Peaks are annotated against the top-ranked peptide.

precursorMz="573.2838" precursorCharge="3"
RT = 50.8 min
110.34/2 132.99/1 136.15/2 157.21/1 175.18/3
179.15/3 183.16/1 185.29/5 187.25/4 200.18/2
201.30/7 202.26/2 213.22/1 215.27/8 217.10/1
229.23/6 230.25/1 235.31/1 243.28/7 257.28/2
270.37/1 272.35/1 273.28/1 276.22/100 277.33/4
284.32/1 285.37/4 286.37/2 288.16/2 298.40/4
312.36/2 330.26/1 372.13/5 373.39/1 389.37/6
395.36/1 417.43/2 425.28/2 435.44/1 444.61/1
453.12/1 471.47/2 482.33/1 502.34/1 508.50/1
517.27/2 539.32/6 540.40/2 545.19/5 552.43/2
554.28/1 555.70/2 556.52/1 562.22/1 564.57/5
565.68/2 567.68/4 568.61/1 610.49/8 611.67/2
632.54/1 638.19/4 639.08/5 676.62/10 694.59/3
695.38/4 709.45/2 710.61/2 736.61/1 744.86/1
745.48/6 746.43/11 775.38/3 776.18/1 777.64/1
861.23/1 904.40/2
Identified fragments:
175.18  y_1
539.32  y_5
709.45  y_7
745.48  y_14(2+)
229.23  b_2
201.30  a_2
136.15  Imm-Y
540.40  y_5 13C
Suggested sequence: VETIGDAYC(+57.02)VAGGLHR [99%]
Elemental formula: C73H116N22O24S; Calculated monoisotopic mass: 1716.8254 Da; Mass error: +2.5 ppm; Explained intensity: 11%; Bonds covered: 4 of 15; Protein match: Guanylate cyclase soluble subunit alpha-1 (Gucy1a1, Q9ERL9); Location: 525-540; Protein's organism: Mus musculus; Neutral mass: 1716.830 Da; Order taken from the database: V1-E2, T3-C9, V10-A11, G12-H15

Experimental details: The study's record names Homo sapiens and Mus musculus. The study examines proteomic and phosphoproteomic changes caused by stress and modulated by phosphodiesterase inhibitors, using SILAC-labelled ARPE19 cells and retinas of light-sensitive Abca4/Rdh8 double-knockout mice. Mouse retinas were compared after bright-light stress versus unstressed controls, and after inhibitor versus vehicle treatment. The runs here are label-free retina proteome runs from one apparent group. Conditions of this sample: genotype: Abca4-/-Rdh8-/- double knockout; material: retina. Digestion was done with trypsin. Note that the data were acquired on Orbitrap Fusion Lumos with HCD fragmentation. Fragments were measured at unit resolution, so match them within 0.5 m/z.